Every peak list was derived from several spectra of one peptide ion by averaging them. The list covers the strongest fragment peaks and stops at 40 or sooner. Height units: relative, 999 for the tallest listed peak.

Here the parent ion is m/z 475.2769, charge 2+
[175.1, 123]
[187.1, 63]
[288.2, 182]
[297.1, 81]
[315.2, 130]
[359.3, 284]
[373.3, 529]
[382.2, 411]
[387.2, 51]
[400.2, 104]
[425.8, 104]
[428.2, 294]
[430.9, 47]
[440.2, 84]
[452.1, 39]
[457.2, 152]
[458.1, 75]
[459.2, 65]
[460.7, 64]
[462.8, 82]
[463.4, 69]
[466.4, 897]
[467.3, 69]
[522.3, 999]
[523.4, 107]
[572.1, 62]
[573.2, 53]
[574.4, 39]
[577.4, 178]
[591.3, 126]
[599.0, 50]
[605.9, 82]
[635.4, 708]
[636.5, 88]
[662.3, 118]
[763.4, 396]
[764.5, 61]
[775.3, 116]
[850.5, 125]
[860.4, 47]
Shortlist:
1. VSQIYAIR [high]
Modified residues: none
Formula: C43H72N12O12
Calculated mass: 948.5393 Da
Cleavages seen: 7 of 7
Order not fixed by the main ion series: none
Assignments:
y1 175.1
b2 187.1
y2 288.2
b3-H2O 297.1
b3 315.2
y3 359.3
y6^2 382.2
a4 400.2
y7^2 425.8
b4 428.2
precursor-H2O^2 466.4
y4 522.3
y4 isotope 523.4
b5 591.3
y5 635.4
y5 isotope 636.5
b6 662.3
y6 763.4
y6 isotope 764.5
b7 775.3
y7 850.5

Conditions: Taxonomy: Schizosaccharomyces pombe. Fragmentation was done with CID. Expect fragment mass errors of up to 0.5 m/z.